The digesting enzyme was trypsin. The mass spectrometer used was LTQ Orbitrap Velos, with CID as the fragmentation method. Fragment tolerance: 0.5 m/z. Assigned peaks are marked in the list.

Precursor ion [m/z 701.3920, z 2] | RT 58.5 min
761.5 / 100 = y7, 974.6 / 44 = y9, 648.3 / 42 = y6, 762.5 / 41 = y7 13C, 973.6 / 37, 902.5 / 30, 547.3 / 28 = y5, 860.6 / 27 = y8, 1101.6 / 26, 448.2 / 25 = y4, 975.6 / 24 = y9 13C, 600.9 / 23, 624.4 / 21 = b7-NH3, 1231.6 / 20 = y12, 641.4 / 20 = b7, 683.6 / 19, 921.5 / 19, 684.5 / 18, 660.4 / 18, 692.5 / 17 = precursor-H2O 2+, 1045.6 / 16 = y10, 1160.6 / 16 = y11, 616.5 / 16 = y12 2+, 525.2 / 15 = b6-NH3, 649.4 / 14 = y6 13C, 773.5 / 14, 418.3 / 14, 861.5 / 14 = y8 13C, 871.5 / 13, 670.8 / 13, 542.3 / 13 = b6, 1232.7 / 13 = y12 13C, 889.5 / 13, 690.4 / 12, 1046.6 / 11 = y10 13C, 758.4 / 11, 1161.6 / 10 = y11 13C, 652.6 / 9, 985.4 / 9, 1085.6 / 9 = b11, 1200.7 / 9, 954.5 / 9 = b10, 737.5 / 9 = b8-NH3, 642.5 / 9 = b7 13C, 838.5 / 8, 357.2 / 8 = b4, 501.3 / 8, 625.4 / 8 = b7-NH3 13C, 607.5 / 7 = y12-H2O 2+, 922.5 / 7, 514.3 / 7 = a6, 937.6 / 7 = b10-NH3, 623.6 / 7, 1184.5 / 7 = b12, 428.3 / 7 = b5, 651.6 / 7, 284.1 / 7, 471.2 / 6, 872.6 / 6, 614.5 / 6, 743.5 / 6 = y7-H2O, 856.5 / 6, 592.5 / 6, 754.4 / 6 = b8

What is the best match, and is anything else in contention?
VAADANVITVMVAK (confident, 99%)

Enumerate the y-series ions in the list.
y4, y5, y6, y7, y8, y9, y10, y11 and y12.

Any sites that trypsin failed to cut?
Zero.

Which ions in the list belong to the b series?
b4, b5, b6, b7, b8, b10, b11 and b12.

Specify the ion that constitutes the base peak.
m/z 761.5 is labelled y7, which refers to the last 7 residues (ITVMVAK), charge 1+.